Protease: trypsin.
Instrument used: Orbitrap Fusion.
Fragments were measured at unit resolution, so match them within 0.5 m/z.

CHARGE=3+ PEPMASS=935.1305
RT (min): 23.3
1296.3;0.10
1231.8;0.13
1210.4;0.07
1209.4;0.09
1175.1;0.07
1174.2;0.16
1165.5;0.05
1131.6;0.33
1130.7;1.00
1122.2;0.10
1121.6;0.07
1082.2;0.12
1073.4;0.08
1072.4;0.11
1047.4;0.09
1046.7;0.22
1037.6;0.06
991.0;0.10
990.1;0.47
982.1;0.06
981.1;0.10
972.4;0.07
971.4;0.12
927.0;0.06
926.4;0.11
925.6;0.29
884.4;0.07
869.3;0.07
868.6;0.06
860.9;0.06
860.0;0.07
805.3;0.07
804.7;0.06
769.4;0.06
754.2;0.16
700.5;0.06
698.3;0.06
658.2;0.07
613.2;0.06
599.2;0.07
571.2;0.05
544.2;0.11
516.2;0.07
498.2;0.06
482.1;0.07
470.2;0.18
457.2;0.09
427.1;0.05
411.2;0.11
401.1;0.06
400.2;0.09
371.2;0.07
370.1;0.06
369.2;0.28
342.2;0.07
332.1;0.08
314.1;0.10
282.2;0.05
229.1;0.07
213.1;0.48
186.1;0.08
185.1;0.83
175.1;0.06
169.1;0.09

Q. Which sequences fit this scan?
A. IVEDSPAIELQAEAQHTSGEVETPPR
Probability: 0.99
Other contenders: none in contention

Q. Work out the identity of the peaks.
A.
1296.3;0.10 y24++
1231.8;0.13 y23++
1210.4;0.07 unknown
1209.4;0.09 unknown
1175.1;0.07 unknown
1174.2;0.16 y22++
1165.5;0.05 unknown
1131.6;0.33 unknown
1130.7;1.00 y21++
1122.2;0.10 unknown
1121.6;0.07 y21-H2O++
1082.2;0.12 y20++
1073.4;0.08 y10 M+1
1072.4;0.11 y10
1047.4;0.09 unknown
1046.7;0.22 y19++
1037.6;0.06 y19-H2O++
991.0;0.10 unknown
990.1;0.47 y18++
982.1;0.06 unknown
981.1;0.10 y18-H2O++
972.4;0.07 y9 M+1
971.4;0.12 y9
927.0;0.06 unknown
926.4;0.11 unknown
925.6;0.29 y17++
884.4;0.07 y8
869.3;0.07 y16++
868.6;0.06 unknown
860.9;0.06 unknown
860.0;0.07 y16-H2O++
805.3;0.07 y15++
804.7;0.06 unknown
769.4;0.06 y14++
754.2;0.16 y21+++
700.5;0.06 unknown
698.3;0.06 unknown
658.2;0.07 unknown
613.2;0.06 a6
599.2;0.07 y5
571.2;0.05 unknown
544.2;0.11 b5
516.2;0.07 a5
498.2;0.06 unknown
482.1;0.07 unknown
470.2;0.18 y4
457.2;0.09 b4
427.1;0.05 unknown
411.2;0.11 unknown
401.1;0.06 unknown
400.2;0.09 unknown
371.2;0.07 unknown
370.1;0.06 y3 M+1
369.2;0.28 y3
342.2;0.07 b3
332.1;0.08 unknown
314.1;0.10 a3
282.2;0.05 unknown
229.1;0.07 unknown
213.1;0.48 b2
186.1;0.08 unknown
185.1;0.83 a2
175.1;0.06 y1
169.1;0.09 unknown

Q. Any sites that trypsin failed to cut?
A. No, none.